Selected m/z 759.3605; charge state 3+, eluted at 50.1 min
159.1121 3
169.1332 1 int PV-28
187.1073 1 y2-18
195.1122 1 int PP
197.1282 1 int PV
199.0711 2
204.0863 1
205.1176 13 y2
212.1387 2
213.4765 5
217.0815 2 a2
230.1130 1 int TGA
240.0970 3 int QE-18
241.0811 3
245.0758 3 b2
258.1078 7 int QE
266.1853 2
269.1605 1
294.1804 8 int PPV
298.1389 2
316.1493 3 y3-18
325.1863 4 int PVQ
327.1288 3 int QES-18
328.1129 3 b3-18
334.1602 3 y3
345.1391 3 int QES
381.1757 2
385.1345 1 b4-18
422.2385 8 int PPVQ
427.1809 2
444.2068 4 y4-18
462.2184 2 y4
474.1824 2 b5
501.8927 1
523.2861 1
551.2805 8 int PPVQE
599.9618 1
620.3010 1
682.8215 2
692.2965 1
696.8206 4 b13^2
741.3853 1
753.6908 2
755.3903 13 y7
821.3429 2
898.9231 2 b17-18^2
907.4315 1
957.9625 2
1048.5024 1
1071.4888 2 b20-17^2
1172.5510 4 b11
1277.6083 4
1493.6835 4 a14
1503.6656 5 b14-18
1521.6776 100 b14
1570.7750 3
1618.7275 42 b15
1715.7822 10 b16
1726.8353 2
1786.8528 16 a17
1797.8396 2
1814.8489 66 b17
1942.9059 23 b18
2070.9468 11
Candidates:
1) DETGAKVERADGYEPPVQESV | almost certain, 99%
Calculated mass: 2275.0604 Da | Mass error: -0.3 ppm | Share of listed intensity explained: 86% | Backbone bonds with an ion: 10 of 20 | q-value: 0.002 | Protein: Small ribosomal subunit protein eS1 (RPS3A, P61247) | Residues the ladder does not order: D1-E2, T3-A5, K6-D11, G12-Y13, S20-V21

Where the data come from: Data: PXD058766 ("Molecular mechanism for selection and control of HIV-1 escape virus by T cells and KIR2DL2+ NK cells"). Species in the dataset: Homo sapiens and Human immunodeficiency virus 1. Conditions of this sample: strain: CD4.221-C*12:02; material: B lymphoblastoid cells; treatment: HIV-1 NL4-3 infection; genotype: virus wild type; time: 3 days post infection; extract: HLA class I peptides (W6/32 immunoprecipitation); fraction: even fraction pool. Digestion protocol: none (no protease). The data come from Q Exactive HF.